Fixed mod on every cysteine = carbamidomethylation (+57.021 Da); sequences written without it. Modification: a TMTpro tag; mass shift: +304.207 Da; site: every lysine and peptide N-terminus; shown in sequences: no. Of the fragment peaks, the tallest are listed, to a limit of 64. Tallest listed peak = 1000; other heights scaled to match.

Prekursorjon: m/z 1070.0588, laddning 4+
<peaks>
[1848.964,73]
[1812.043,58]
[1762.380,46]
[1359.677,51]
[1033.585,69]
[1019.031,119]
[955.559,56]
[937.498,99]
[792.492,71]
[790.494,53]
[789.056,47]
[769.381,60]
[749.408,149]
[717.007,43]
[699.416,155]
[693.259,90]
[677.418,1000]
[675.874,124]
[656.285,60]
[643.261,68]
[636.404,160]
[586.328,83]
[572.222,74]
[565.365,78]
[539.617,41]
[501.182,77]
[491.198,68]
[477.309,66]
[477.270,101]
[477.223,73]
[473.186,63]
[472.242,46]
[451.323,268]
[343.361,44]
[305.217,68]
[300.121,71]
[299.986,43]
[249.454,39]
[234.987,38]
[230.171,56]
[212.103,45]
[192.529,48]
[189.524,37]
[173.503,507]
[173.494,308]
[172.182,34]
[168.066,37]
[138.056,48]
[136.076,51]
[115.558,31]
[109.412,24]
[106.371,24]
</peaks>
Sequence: GSHIPESPLQFYVNYPNSGSVSAYGPGLVYGVANK
Conf.: 0.90
Modified residues: only the fixed ones | Precursor error: -0.7 ppm | Protein: Filamin-B (Flnb, Q80X90) | Position in protein: 1804-1838 | Organism: Mus musculus | Order not shown by the fragments: G1-H3, P5-Q10, Y12-N14, P16-V29, G31-V32
Labelled peaks: immonium Y = 136.076, internal GPG = 212.103, whole tag = 305.217, y_1 = 451.323, y_2 = 565.365, b_3 = 586.328, y_3 = 636.404, b_10++ = 675.874, b_4 = 699.416, b_11++ = 749.408, y_5 = 792.492, b_14++ = 937.498, y_6 = 955.559, b_15++ = 1019.031, b_23-H2O++ = 1359.677

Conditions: The origin of the sample is Mus musculus. Proteolysis: trypsin. Precursors were fragmented using HCD; instrument: Orbitrap Fusion.